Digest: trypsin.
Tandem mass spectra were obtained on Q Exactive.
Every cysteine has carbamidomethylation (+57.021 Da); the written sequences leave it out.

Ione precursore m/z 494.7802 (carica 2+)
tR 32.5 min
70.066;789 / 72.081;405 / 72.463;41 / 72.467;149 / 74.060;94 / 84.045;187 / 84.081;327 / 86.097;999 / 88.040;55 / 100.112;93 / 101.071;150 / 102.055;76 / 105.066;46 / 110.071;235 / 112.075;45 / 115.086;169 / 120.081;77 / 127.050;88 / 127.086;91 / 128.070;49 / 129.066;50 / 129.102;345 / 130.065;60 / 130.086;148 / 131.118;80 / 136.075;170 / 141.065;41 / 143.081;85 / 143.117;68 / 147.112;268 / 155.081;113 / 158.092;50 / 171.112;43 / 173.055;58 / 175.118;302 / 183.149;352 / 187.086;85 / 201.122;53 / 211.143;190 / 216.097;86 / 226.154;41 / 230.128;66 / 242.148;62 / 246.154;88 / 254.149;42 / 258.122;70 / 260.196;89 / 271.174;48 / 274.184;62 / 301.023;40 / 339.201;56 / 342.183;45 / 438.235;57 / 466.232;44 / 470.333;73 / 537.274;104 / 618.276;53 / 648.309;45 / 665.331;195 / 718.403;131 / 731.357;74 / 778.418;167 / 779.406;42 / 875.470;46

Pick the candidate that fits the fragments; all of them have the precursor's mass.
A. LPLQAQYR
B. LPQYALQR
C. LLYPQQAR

A, LPLQAQYR. The counts of b and y ions that match are 8 for A, 6 for B and 4 for C.

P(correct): 0.99
Interpreted peaks: 175.118 y1 | 466.232 y3 | 537.274 y4 | 665.331 y5 | 778.418 y6 | 875.470 y7 | 438.235 y7++ | 211.143 b2 | 158.092 y1-NH3 | 648.309 y5-NH3 | 183.149 a2 | 242.148 internal-LQ | 339.201 internal-PLQ | 70.066 Imm-P | 84.045 Imm-Q-NH3 | 86.097 Imm-L/I | 101.071 Imm-Q | 136.075 Imm-Y